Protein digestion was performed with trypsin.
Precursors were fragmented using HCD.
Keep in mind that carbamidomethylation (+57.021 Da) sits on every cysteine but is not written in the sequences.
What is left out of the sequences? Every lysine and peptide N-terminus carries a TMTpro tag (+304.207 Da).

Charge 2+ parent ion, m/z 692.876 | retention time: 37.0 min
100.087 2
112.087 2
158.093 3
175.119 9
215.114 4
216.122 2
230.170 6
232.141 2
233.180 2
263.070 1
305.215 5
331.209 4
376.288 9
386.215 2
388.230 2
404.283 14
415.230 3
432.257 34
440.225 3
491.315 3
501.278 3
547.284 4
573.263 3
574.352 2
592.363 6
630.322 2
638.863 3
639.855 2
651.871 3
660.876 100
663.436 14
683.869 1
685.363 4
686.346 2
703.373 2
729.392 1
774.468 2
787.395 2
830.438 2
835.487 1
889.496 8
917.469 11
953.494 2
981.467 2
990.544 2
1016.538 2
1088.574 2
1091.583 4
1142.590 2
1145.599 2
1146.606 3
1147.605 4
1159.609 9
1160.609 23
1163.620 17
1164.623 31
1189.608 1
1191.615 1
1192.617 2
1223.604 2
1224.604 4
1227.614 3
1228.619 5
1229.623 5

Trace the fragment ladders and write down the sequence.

Neutral precursor mass: 1383.737 Da, from m/z 692.876 at charge 2+.

We read the y series from the C-terminus, starting from water plus a proton (19.018):
y1 175.119: +156.101 = R
y2 232.141: +57.022 = G
y3 331.209: +99.068 = V
y4 432.257: +101.048 = T
y5 547.284: +115.027 = D
y? 981.467: +434.183 = a gap, left open
Subtract the last y ion from the whole peptide (MH+): 403.28 = V with the terminal +304.21

With a proton (1.007) as the starting point, the b ladder from the N-terminus reads:
b1 404.283: +403.276 = V with the terminal +304.21
b2 491.315: +87.032 = S
b3 592.363: +101.048 = T
b? 953.494: +361.131 = a gap, left open

Across the two ladders, b 592.363 to the complement of y 547.284: 246.10 = a gap, perhaps M(+15.99) + V

Reading, N- to C-terminus: VST[246.10 Da]DTVGR (unresolved stretches are given as masses).

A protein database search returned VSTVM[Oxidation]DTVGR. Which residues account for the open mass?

Gap 246.10 -> VM[Oxidation] (246.104)
The whole peptide comes to 1383.735 Da, against 1383.737 measured.

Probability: 0.99
Annotation:
m/z 112.087: immonium R-NH3
m/z 158.093: y1-NH3
m/z 175.119: y1
m/z 215.114: y2-NH3
m/z 232.141: y2
m/z 305.215: intact tag
m/z 331.209: y3
m/z 376.288: a1
m/z 404.283: b1
m/z 415.230: y4-NH3
m/z 432.257: y4
m/z 491.315: b2
m/z 547.284: y5
m/z 574.352: b3-H2O
m/z 592.363: b3
m/z 630.322: y6-CH4SO
m/z 660.876: precursor-CH4SO^2+
m/z 683.869: precursor-H2O^2+
m/z 729.392: y7-CH4SO
m/z 774.468: b5-CH4SO
m/z 830.438: y8-CH4SO
m/z 889.496: b6-CH4SO
m/z 917.469: y9-CH4SO
m/z 953.494: b6
m/z 981.467: y9
m/z 990.544: b7-CH4SO
m/z 1192.617: b9-H2O